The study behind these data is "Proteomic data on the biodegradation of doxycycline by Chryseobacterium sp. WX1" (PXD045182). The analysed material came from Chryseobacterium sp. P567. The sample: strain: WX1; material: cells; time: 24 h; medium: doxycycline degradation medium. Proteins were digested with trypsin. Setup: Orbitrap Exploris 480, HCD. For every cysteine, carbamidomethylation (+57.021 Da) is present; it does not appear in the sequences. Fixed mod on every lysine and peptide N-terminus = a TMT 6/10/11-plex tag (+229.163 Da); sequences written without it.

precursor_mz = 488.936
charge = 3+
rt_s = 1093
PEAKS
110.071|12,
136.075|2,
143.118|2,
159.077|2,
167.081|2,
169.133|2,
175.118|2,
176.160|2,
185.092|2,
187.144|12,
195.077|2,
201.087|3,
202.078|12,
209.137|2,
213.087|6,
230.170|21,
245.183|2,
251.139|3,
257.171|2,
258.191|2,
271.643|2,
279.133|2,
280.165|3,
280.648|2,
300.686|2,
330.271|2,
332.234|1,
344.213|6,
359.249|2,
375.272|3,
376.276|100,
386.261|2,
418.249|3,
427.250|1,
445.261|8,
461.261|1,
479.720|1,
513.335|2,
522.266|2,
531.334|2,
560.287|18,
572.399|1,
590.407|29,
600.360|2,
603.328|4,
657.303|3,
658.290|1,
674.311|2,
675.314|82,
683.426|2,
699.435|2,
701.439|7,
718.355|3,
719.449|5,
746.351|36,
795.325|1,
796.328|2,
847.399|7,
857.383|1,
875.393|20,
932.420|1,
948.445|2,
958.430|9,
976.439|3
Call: NTDDAETIK
Confidence in the match: 0.99
Formula: C56[13C]8H107N13[15N]2O23; Calculated monoisotopic mass: 1463.7873 Da; Share of listed intensity explained: 76%; Cleavages seen: 8 of 8; Neutral mass: 1463.786 Da
Labelled peaks:
201.087 → internal AE
230.170 → intact tag
245.183 → y2^2
344.213 → b1
359.249 → y1-NH3
376.276 → y1
427.250 → b2-H2O
445.261 → b2
560.287 → b3
572.399 → y3-H2O
590.407 → y3
657.303 → b4-H2O
658.290 → b4-NH3
675.314 → b4
701.439 → y4-H2O
718.355 → a5
719.449 → y4
746.351 → b5
847.399 → a6
857.383 → b6-H2O
875.393 → b6
948.445 → a7
958.430 → b7-H2O
976.439 → b7